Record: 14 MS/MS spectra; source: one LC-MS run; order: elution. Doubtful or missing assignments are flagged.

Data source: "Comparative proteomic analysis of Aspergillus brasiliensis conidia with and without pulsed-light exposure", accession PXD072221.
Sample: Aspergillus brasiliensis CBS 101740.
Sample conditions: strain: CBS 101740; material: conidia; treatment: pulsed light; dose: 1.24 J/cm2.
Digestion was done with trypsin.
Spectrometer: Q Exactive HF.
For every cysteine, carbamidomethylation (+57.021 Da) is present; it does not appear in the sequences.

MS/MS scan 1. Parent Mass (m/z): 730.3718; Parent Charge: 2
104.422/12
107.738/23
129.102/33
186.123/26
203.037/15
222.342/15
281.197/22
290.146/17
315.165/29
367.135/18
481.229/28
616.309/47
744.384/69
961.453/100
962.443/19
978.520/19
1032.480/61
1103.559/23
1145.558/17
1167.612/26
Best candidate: VNTIAPNAGTNMTR, low, 60%
What each peak is:
961.453: y9+
1032.480: y10+
315.165: b3+
481.229: y9++
186.123: a2+
1145.558: y11+

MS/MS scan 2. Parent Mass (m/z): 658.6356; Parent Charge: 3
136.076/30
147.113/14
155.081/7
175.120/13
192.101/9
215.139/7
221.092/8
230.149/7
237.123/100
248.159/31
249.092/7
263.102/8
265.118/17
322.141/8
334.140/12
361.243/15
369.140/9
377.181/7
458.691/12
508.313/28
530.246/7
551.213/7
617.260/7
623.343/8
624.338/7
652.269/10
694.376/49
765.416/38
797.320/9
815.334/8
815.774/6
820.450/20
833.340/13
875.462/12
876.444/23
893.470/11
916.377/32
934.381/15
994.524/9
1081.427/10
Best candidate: TYGAHSSETM(+15.99)QAADFLTK, very high, 99%
Formula: C84H128N22O31S
Calculated monoisotopic mass: 1972.8837 Da
Matched intensity: 83%
Bonds covered: 14 of 17
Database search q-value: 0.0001
What each peak is:
237.123: a2+
694.376: y6+
765.416: y7+
916.377: b9-H2O+
248.159: y2+
136.076: Y immonium
508.313: y4+
876.444: y8-NH3+
265.118: b2+
934.381: b9+
361.243: y3+
147.113: y1+
833.340: b8+
334.140: int. ADF
875.462: y8-H2O+
458.691: b9-H2O++
893.470: y8+
1081.427: b10+
623.343: y5+
221.092: int. YG
815.334: b8-H2O+
263.102: int. DF
322.141: b3+
249.092: int. TM(+15.99)
617.260: b6+
215.139: int. LT
230.149: y2-H2O+
530.246: b5+

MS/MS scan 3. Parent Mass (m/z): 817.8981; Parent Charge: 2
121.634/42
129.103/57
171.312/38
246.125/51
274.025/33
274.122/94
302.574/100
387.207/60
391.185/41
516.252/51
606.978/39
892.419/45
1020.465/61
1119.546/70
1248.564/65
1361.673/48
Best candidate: CLLEVQESGGVSNSR, high, 90%
Formula: C65H111N21O26S
Calculated monoisotopic mass: 1633.7730 Da
Matched intensity: 61%
Bonds covered: 5 of 14
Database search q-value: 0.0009
What each peak is:
274.122: b2+
1119.546: y11+
1248.564: y12+
1020.465: y10+
387.207: b3+
246.125: a2+
516.252: b4+
1361.673: y13+
892.419: y9+

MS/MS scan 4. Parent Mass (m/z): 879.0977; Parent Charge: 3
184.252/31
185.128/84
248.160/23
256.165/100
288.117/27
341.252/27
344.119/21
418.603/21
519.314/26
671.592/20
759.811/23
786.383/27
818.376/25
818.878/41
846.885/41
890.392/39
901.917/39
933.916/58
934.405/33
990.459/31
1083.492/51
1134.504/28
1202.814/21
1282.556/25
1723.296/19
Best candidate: LAALTGEISSGPGAQDEEM(+15.99)KDATVTK, high, 90%
Formula: C109H183N29O44S
Calculated monoisotopic mass: 2634.2694 Da
Matched intensity: 66%
Bonds covered: 10 of 25
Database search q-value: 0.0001
What each peak is:
256.165: b3+
185.128: b2+
933.916: y18++
1083.492: y21++
846.885: y16++
818.878: y15++ isotope
890.392: y17++
901.917: y18-CH4SO++
990.459: y19++
288.117: int. TGE
519.314: y5+
818.376: y15++
248.160: y2+

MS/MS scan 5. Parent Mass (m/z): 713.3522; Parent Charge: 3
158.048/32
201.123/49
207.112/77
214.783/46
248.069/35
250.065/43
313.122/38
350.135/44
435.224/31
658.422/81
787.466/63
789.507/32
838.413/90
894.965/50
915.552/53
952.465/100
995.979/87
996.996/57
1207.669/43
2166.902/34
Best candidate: FSDISDEHYEKEVTLVAR, high, 90%
Formula: C94H144N24O33
Calculated monoisotopic mass: 2137.0328 Da
Matched intensity: 68%
Bonds covered: 8 of 17
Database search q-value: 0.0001
What each peak is:
952.465: y16++
838.413: y14++
995.979: y17++
658.422: y6+
207.112: a2+
787.466: y7+
915.552: y8+
894.965: y15++
201.123: int. IS
350.135: b3+
1207.669: y10+

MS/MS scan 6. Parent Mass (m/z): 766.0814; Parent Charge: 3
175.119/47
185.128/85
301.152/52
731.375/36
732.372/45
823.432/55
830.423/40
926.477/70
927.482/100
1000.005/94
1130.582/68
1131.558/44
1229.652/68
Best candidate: IAIFTSPHTVSSKPDELNALR, high, 90%
Formula: C102H166N28O32
Calculated monoisotopic mass: 2295.2223 Da
Matched intensity: 70%
Bonds covered: 7 of 20
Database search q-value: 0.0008
What each peak is:
927.482: y8+
1000.005: y18++
185.128: b2+
926.477: y17++
1229.652: y11+
823.432: y15-H2O++
175.119: y1+
830.423: y7+

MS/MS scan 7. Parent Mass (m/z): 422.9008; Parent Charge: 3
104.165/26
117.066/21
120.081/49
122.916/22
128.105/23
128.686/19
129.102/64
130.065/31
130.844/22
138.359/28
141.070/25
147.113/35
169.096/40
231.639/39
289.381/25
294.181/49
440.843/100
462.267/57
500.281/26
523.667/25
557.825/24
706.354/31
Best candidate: KLYWDVPAFK, high, 90%
Formula: C64H91N13O14
Calculated monoisotopic mass: 1265.6808 Da
Matched intensity: 42%
Bonds covered: 4 of 9
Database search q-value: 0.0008
What each peak is:
129.102: y1-H2O+
462.267: y4+
294.181: y2+
120.081: F immonium
231.639: y4++
147.113: y1+
706.354: b5+

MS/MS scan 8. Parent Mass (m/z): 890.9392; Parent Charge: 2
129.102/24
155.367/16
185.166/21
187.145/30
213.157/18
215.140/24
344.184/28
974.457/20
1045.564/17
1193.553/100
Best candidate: TIEMLPDDQIESYVK, low, 60%
What each peak is:
1193.553: y10+
187.145: a2+
344.184: b3+
215.140: b2+
129.102: y1-H2O+

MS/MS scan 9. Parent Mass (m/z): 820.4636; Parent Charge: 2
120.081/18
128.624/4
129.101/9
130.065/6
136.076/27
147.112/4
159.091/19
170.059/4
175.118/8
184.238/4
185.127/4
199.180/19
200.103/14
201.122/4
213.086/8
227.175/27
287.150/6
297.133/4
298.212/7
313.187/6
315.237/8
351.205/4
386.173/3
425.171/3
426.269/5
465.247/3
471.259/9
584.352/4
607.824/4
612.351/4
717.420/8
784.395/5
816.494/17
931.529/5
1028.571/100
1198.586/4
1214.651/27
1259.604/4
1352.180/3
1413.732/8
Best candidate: LLAQWPDVLLNTTR, very high, 99%
Formula: C75H122N20O21
Calculated monoisotopic mass: 1638.9093 Da
Matched intensity: 68%
Bonds covered: 8 of 13
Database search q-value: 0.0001
What each peak is:
1028.571: y9+
1214.651: y10+
227.175: b2+
159.091: W immonium
199.180: a2+
816.494: y7+
200.103: int. AQ
175.118: y1+
717.420: y6+
213.086: int. PD
1413.732: y12+
298.212: b3+
313.187: int. LAQ
931.529: y8+
426.269: b4+
584.352: a5+
185.127: int. LA
612.351: b5+
607.824: y10++

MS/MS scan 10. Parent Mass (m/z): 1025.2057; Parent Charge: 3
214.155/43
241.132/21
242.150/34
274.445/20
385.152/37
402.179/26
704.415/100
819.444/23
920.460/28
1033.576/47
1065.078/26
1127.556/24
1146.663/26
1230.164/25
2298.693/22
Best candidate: QLCITSADGHTGFLIAELILTDPNFAKK, low, 60%
What each peak is:
704.415: y6+
1033.576: y9+
214.155: a2+
242.150: b2+
1146.663: y10+
402.179: b3+
819.444: y7+

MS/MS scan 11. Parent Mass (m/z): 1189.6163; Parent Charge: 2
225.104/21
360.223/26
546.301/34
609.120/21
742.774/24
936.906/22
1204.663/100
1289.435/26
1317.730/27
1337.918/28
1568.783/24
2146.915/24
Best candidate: VASSGSDNTEILPITFTVWVNK, low, 60%
What each peak is:
1204.663: y10+
546.301: y4+
1317.730: y11+
360.223: y3+

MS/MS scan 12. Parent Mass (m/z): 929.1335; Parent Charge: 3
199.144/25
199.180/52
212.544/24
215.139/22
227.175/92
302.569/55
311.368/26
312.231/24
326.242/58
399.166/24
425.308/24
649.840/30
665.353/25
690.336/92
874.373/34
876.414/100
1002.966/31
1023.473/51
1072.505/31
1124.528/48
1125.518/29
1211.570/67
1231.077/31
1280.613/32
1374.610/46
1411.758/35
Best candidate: LLVVLEDGSEKDLYSTFWSDLEAR, high, 90%
Formula: C126H193N29O42
Calculated monoisotopic mass: 2784.3858 Da
Matched intensity: 65%
Bonds covered: 10 of 23
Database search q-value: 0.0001
What each peak is:
876.414: y7+
227.175: b2+
690.336: y6+
1211.570: y10+
326.242: b3+
199.180: a2+
1023.473: y8+
1124.528: y9+
1374.610: y11+
1411.758: b13+
649.840: b12++
199.144: int. VV
425.308: b4+

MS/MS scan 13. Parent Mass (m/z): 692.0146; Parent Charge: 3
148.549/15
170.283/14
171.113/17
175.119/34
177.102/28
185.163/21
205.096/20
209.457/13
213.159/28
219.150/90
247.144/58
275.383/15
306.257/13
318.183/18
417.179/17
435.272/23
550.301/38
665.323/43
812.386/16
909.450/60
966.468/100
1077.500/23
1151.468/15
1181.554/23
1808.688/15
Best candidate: FVIVADFTSQGPFDDIFR, very high, 99%
Formula: C98H140N22O28
Calculated monoisotopic mass: 2073.0207 Da
Matched intensity: 78%
Bonds covered: 9 of 17
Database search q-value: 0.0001
What each peak is:
966.468: y8+
219.150: a2+
909.450: y7+
247.144: b2+
665.323: y5+
550.301: y4+
175.119: y1+
213.159: int. VI
1181.554: y10+
435.272: y3+
1077.500: y9-NH3+
185.163: int. VI-CO
417.179: int. GPFD
171.113: int. VA
812.386: y6+

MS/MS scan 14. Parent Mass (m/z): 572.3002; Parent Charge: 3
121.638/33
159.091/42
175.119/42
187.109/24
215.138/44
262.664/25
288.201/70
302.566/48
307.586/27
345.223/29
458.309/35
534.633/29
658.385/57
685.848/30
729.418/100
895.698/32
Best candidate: IDVDDLSEVAAELGIR, high, 90%
Formula: C73H123N19O28
Calculated monoisotopic mass: 1713.8785 Da
Matched intensity: 55%
Bonds covered: 6 of 15
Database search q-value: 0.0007
What each peak is:
729.418: y7+
288.201: y2+
658.385: y6+
175.119: y1+
458.309: y4+
685.848: y13-NH3++
345.223: y3+